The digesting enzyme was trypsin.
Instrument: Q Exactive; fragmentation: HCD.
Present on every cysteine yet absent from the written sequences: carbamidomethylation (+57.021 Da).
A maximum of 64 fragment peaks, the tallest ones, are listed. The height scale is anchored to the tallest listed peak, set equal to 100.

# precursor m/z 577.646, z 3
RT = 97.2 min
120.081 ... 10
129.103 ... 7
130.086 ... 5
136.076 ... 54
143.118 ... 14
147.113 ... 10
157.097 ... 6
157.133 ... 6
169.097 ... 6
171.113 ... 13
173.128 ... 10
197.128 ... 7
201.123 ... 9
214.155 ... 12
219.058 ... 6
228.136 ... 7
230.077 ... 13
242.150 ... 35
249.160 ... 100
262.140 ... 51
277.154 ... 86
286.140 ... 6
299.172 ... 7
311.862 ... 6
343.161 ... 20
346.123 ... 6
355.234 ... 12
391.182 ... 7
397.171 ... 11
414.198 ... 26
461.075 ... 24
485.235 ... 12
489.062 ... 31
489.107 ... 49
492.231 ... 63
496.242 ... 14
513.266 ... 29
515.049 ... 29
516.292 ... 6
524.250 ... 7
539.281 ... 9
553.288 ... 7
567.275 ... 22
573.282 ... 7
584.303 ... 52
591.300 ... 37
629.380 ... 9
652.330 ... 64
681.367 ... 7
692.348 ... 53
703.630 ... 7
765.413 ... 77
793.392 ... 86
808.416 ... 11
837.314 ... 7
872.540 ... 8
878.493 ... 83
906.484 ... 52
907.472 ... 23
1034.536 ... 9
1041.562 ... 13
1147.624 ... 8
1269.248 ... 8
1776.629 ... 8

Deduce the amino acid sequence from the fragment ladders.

Since the precursor at m/z 577.646 has charge 3+, its neutral mass is 1729.916 Da.

The y ions, taken from the C-terminus, build up from water plus a proton (19.018):
y1 147.113: +128.095 = K
y2 262.140: +115.027 = D
y3 391.182: +129.042 = E
y4 492.231: +101.049 = T
y5 591.300: +99.069 = V
y6 692.348: +101.048 = T
y7 793.392: +101.044 = T
y8 906.484: +113.092 = L/I
y9 1034.536: +128.052 = Q
y10 1147.624: +113.088 = L/I
From the final y ion to the full peptide (MH+): 583.30 = a gap that this step does not resolve

b fragments, read from the N-terminus, starting with one proton (1.007):
b2 171.113: +170.106 = perhaps A + V, or G + L/I (order unknown)
b3 286.140: +115.027 = D
b5 513.266: +227.126 = perhaps A + R, or L/I + N, or Q + V (order unknown)
b6 584.303: +71.037 = A

Result: {170.106}D{227.126}ALQLTTVTEDK, incomplete where a mass is shown. L = Leu or Ile.

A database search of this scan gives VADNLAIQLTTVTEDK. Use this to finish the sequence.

VA accounts for the 170.106 gap (calc. 170.106).
NL accounts for the 227.126 gap (calc. 227.127).
The peptide's calculated mass is 1729.910 Da.

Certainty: 0.99
Marked peaks:
y1-18 129.10
y1-17 130.09
a2 143.12
y1 147.11
b2 171.11
y2 262.14
b3 286.14
internal NLA 299.17
internal DNL 343.16
internal TED 346.12
internal IQL 355.23
y3 391.18
internal ADNL 414.20
y4 492.23
b5-17 496.24
b5 513.27
b6-17 567.28
y5-18 573.28
b6 584.30
y5 591.30
y6 692.35
y7 793.39
b8-17 808.42
y8 906.48
y9 1034.54
y10 1147.62